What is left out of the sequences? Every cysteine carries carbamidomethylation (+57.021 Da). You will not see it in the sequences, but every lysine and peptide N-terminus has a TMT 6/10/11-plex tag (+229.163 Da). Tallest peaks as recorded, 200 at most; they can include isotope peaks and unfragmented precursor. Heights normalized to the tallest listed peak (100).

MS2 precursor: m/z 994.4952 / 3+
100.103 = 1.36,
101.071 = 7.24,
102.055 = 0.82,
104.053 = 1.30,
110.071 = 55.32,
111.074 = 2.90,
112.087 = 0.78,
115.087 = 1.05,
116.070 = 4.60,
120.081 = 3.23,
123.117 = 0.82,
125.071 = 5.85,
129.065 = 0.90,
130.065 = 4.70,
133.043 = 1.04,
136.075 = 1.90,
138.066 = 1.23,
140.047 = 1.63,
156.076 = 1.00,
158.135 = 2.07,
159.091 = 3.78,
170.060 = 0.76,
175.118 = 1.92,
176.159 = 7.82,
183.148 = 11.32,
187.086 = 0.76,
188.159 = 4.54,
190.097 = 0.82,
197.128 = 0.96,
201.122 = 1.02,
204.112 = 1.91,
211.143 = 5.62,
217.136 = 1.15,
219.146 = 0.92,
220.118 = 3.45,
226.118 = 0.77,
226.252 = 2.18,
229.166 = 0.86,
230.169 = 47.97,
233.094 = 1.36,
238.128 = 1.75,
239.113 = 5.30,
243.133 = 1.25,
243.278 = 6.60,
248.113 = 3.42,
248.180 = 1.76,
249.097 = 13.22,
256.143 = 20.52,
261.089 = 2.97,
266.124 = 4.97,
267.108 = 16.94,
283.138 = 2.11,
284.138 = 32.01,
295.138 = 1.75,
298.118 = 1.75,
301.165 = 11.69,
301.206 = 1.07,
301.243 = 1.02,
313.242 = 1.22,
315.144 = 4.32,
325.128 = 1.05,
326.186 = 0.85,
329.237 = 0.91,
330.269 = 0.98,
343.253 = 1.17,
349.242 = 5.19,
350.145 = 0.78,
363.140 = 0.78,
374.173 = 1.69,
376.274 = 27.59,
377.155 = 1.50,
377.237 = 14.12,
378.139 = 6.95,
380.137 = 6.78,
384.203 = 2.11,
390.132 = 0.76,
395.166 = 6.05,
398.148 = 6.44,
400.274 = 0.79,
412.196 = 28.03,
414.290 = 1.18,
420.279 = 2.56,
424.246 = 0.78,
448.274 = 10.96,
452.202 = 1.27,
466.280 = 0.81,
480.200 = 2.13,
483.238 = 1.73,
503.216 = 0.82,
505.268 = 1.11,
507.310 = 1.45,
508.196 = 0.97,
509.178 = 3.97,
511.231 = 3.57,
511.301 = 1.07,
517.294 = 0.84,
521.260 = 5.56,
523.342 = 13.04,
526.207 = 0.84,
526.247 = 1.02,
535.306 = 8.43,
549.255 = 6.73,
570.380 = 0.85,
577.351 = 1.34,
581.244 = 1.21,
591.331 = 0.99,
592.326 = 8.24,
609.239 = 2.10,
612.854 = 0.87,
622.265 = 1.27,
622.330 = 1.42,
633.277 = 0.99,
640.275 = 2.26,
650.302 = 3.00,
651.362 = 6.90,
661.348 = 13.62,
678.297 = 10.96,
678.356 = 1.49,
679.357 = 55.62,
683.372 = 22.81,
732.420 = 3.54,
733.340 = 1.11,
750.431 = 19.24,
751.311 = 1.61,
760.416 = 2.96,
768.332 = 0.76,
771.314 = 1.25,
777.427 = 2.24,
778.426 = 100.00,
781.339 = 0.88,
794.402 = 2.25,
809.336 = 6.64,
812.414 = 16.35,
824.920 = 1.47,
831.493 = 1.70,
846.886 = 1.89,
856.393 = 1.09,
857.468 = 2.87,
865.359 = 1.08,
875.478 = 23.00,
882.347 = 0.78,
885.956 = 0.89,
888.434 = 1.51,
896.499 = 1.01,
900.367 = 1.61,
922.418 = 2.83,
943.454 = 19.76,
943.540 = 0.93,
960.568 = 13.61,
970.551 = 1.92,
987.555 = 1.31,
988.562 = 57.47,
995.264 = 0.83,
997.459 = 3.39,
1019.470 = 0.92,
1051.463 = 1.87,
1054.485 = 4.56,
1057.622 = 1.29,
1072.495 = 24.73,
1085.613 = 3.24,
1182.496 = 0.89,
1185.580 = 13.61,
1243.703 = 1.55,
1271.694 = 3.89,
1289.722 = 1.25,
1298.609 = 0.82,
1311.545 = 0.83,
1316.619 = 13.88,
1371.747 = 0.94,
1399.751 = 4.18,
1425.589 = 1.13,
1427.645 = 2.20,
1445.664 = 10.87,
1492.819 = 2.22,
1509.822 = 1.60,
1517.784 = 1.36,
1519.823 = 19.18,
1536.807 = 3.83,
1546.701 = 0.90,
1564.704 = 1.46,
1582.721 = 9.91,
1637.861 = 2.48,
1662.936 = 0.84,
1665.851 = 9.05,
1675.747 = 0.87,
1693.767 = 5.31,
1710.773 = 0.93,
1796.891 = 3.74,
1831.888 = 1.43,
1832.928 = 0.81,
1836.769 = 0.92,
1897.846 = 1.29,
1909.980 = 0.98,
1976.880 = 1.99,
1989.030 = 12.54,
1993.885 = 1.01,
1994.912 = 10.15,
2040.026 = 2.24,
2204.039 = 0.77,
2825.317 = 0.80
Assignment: FASGSVPIPWQHEMIEMECFK
Match probability: 0.99
Also possible: n/a
Calculated mass: 2980.4691 Da; Precursor mass error: -1.8 ppm; Protein: G protein-coupled receptor kinase (NEMVEDRAFT_v1g179295, A7RLB8); Protein's organism: Nematostella vectensis; Order taken from the database: none
Ions assigned:
376.274,y1
523.342,y2
683.372,y3
812.414,y4
943.454,y5
1072.495,y6
1185.580,y7
1316.619,y8
1445.664,y9
1582.721,y10
1710.773,y11
997.459,y13++
2204.039,y15
377.237,b1
448.274,b2
535.306,b3
592.326,b4
679.357,b5
778.426,b6
875.478,b7
988.562,b8
1085.613,b9
1271.694,b10
1399.751,b11
1536.807,b12
1665.851,b13
1796.891,b14
1909.980,b15
794.402,y4-H2O
1054.485,y6-H2O
1298.609,y8-H2O
650.302,y8-NH3++
1427.645,y9-H2O
1564.704,y10-H2O
846.886,y11-H2O++
1976.880,y13-NH3
517.294,b3-H2O
661.348,b5-H2O
760.416,b6-H2O
857.468,b7-H2O
970.551,b8-H2O
824.920,b13-NH3++
349.242,a1
420.279,a2
507.310,a3
651.362,a5
750.431,a6
960.568,a8
1057.622,a9
1243.703,a10
1371.747,a11
1637.861,a13
183.148,PI-CO internal
197.128,VP internal
211.143,PI internal
233.094,EM-CO internal
238.128,QH-CO internal
239.113,HE-CO internal
243.133,IE internal
249.097,HE-H2O internal
256.143,PW-CO internal
261.089,EM internal
266.124,QH internal
267.108,HE internal
284.138,PW internal
315.144,WQ internal
374.173,EMI internal
377.155,QHE-H2O internal
380.137,HEM-H2O internal
390.132,EME internal
395.166,QHE internal
398.148,HEM internal
412.196,PWQ internal
452.202,WQH internal
503.216,EMIE internal
511.231,HEMI internal
526.207,QHEM internal
549.255,PWQH internal
581.244,WQHE internal
622.330,PIPWQ internal
678.297,PWQHE internal
809.336,PWQHEM internal
101.071,imm Q
102.055,imm E
104.053,imm M
110.071,imm H
120.081,imm F
133.043,imm C(cam)
159.091,imm W
230.169,cleaved tag
111.074,imm H isotope

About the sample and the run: In terms of species, the sample is from Nematostella vectensis. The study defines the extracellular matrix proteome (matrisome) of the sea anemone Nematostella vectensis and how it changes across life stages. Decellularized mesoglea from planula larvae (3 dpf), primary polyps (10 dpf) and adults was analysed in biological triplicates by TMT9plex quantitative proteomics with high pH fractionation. Conditions of this sample: material: decellularized mesoglea (extracellular matrix). Enzyme: trypsin. Analysis was carried out on Q Exactive.